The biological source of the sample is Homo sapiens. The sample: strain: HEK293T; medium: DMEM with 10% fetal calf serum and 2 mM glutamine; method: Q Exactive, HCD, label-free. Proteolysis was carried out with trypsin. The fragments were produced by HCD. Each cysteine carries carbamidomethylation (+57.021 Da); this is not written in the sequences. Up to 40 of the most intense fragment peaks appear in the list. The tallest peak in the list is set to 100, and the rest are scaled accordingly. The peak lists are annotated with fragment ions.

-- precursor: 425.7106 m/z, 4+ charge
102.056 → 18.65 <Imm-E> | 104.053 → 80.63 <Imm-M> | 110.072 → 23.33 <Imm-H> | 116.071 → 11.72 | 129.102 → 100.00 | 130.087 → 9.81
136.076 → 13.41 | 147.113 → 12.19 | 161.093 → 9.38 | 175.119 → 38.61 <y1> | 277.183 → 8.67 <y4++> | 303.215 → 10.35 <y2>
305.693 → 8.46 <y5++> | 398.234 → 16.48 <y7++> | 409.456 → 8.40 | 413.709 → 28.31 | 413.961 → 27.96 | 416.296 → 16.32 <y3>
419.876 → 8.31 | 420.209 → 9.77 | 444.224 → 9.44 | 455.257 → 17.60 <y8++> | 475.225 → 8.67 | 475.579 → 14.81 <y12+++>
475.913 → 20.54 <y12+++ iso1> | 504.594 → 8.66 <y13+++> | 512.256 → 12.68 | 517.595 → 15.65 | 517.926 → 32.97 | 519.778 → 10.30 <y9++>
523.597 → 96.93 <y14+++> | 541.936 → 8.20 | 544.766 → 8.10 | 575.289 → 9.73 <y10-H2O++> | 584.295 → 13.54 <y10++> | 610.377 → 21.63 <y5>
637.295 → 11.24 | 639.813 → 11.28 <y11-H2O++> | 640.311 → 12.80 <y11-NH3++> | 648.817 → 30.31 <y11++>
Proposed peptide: MGSKEEENGQGHLKR [99%]
PTMs: none | Molecular formula: C68H114N24O25S | Theoretical neutral mass: 1698.8108 Da | Precursor error: +1.5 ppm | Intensity explained: 59% | Protein match: Phosphorylated adapter RNA export protein (PHAX, Q9H814) | Residues: 185-199 | Species: Homo sapiens